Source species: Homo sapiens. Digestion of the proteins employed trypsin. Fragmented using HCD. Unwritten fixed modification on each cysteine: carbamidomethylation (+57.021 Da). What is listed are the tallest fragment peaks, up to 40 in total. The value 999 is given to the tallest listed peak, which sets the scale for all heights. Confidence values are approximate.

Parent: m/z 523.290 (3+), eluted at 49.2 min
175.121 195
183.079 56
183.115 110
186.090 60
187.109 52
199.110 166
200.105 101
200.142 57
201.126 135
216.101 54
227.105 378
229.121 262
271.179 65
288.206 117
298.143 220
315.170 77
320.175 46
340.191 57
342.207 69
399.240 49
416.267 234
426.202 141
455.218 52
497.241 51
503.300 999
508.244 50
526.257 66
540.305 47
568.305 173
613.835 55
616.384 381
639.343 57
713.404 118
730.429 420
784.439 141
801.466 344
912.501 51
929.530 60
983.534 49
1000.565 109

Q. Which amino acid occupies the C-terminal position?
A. That is arginine (R).

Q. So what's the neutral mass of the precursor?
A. It is 1566.848 Da, since (m/z − 1.00728) × 3 gives that value.

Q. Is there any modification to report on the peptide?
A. No, none to report.

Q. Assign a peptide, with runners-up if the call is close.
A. IDLPEAQANLSQLR
Posterior probability: 99%
Alternative assignments: n/a

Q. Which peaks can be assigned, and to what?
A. y1 +R at 175.121, y2 +L at 288.206, y3 +Q at 416.267, y4 +S at 503.300, y5 +L at 616.384, y6 +N at 730.429, y7 +A at 801.466, y8 +Q at 929.530, y9 +A at 1000.565, y11²⁺ +PE at 613.835, b2 +ID at 229.121, b3 +L at 342.207, b5 +PE at 568.305, b6 +A at 639.343, y2-NH3 at 271.179, y3-NH3 at 399.240, y6-NH3 at 713.404, y7-NH3 at 784.439, y8-NH3 at 912.501, y9-NH3 at 983.534, a2 at 201.126, int(AN) at 186.090, int(PE-CO) at 199.110, int(AQ) at 200.105, int(SQ) at 216.101, int(PE) at 227.105, int(PEA) at 298.143, int(NLS) at 315.170, int(LPE) at 340.191, int(PEAQ) at 426.202, int(DLPE) at 455.218, int(PEAQA) at 497.241

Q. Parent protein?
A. Mitochondrial ribosome-associated GTPase 2 (MTG2, Q9H4K7), residues 347 to 360.

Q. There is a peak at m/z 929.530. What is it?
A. m/z 929.530 corresponds to y8, i.e. the last 8 residues (QANLSQLR), charge 1+.

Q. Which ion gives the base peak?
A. The m/z 503.300 peak is y4, meaning the last 4 residues (SQLR), charge 1+.

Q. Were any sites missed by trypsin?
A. Zero missed sites.